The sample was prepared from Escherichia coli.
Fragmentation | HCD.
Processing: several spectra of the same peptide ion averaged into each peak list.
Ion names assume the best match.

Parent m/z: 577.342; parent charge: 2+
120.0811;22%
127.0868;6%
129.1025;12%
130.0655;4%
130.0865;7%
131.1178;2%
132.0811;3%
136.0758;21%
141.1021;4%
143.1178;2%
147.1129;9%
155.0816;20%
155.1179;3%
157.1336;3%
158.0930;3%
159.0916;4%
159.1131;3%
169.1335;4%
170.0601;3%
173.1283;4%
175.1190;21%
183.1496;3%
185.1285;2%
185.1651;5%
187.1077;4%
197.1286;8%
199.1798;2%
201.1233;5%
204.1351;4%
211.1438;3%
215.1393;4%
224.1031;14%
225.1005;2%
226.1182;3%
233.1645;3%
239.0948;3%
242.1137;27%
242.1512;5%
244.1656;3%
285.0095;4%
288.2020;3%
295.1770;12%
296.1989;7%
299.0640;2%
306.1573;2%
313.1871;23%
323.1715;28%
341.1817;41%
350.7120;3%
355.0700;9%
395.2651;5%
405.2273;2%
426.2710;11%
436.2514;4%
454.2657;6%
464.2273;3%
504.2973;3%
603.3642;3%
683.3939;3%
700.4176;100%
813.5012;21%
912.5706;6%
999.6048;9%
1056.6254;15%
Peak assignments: 175.12: y1 +R; 306.16: y2 +M; 405.23: y3 +V; 504.30: y4 +V; 603.36: y5 +V; 700.42: y6 +P; 350.71: y6^2; 813.50: y7 +I; 912.57: y8 +V; 999.60: y9 +S; 1056.63: y10 +G; 155.08: b2 +PG; 242.11: b3 +S; 341.18: b4 +V; 454.27: b5 +I; 158.09: y1-NH3; 683.39: y6-NH3; 224.10: b3-H2O; 323.17: b4-H2O; 436.25: b5-H2O; 127.09: a2; 313.19: a4; 426.27: a5; 159.11: internal-SV-CO; 169.13: internal-PV-CO; 183.15: internal-IP-CO; 187.11: internal-SV; 197.13: internal-PV; 211.14: internal-IP; 296.20: internal-PVV; 395.27: internal-PVVV
Candidate: PGSVIPVVVMR
Confidence: very strong
Modifications: none | Chemical formula: C52H92N14O13S | Matched intensity: 69% | Backbone bonds with an ion: 10 of 10 | Protein: Serine endoprotease DegS (degS, P0AEE3) | Residues: 327-337 | Residues whose order the peaks leave open: none